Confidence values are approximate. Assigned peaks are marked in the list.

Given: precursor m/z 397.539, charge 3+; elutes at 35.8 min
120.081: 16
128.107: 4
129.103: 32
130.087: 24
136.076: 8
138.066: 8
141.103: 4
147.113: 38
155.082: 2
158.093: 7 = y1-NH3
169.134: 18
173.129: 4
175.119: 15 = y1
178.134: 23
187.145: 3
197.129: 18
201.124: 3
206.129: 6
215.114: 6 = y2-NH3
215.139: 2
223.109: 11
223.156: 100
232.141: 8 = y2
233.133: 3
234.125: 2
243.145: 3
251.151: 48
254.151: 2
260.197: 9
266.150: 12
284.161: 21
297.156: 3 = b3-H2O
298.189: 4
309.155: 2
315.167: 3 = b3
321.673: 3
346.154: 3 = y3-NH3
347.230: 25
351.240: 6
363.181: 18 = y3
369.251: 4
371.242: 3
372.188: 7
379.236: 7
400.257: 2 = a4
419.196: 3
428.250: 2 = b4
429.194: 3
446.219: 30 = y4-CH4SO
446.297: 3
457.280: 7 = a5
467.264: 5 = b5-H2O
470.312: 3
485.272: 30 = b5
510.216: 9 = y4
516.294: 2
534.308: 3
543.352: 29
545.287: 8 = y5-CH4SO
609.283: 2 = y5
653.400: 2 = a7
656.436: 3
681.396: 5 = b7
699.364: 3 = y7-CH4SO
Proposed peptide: KGEIGPVM(ox)MGR
Est. probability: 99%
Could also be: none found
Modifications: oxidation on M8 | Calculated mass: 1189.5947 Da | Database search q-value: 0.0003
Another precursor seems to contribute: HIPVSLK (2+), giving y1 147.113, b2 251.151, y2 260.197, y3 347.230, y4 446.297, b5 534.308, y5 543.352, y6 656.436

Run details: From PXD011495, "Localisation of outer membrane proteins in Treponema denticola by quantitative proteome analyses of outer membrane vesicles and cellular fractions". The specimen is from Treponema denticola ATCC 35405. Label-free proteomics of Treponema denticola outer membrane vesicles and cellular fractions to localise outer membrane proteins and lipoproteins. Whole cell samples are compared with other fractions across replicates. Recorded for this sample: strain: ATCC 35405. Enzymatic digestion was performed using trypsin. The peptide ions were fragmented by HCD; the mass spectrometer was Q Exactive.